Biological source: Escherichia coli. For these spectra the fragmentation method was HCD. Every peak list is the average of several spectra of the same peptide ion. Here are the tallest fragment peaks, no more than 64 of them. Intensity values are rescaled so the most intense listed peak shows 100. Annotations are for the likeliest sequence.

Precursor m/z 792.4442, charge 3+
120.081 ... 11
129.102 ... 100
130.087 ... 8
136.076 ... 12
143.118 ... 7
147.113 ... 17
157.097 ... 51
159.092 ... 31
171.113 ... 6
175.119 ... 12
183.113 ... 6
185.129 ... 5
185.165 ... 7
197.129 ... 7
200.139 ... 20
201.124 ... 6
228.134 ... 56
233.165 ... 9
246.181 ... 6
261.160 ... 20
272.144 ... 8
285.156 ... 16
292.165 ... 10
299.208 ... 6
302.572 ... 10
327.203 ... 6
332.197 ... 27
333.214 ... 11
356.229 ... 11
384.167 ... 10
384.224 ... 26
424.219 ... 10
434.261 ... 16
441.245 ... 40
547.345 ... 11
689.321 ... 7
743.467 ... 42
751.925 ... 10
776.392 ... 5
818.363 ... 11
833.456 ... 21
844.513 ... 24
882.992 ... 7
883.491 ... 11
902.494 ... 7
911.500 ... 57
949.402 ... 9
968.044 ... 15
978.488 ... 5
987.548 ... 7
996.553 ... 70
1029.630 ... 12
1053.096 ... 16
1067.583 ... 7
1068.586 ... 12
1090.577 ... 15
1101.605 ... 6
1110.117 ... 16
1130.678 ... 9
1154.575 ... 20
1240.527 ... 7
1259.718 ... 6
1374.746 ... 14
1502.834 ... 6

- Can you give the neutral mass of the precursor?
  Neutral mass = 3 × (m/z − 1.00728) = 2374.311 Da.

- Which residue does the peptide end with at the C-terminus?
  Lysine, written K.

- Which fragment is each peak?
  {"y1 +K": 147.113, "y2 +V": 246.181, "y3 +S": 333.214, "y4 +T": 434.261, "y5 +L": 547.345, "y7 +PV": 743.467, "y8 +T": 844.513, "y10 +GK": 1029.630, "y11 +T": 1130.678, "y12 +E": 1259.718, "y13 +D": 1374.746, "y14 +K": 1502.834, "y14++": 751.925, "y15++ +Y": 833.456, "y16++ +V": 882.992, "y17++ +G": 911.500, "y18++ +I": 968.044, "y19++ +G": 996.553, "y20++ +L": 1053.096, "y21++ +N": 1110.117, "b1 +[Carbamyl]-I": 157.097, "b3 +NL": 384.224, "b4 +G": 441.245, "y1-NH3": 130.087, "y17-H2O++": 902.494, "y19-H2O++": 987.548, "y21-NH3++": 1101.605, "b4-NH3": 424.219, "a1": 129.102, "a3": 356.229, "LG-CO internal": 143.118, "LG internal": 171.113, "PV internal": 197.129, "NL-CO internal": 200.139, "NL internal": 228.134, "NLG internal": 285.156, "YK internal": 292.165, "KTP internal": 327.203, "Y immonium": 136.076, "y16++ isotope": 883.491}

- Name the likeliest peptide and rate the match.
  [Carbamyl]-INLGIGVYKDETGKTPVLTSVK
Probability: 0.99
Also possible: n/a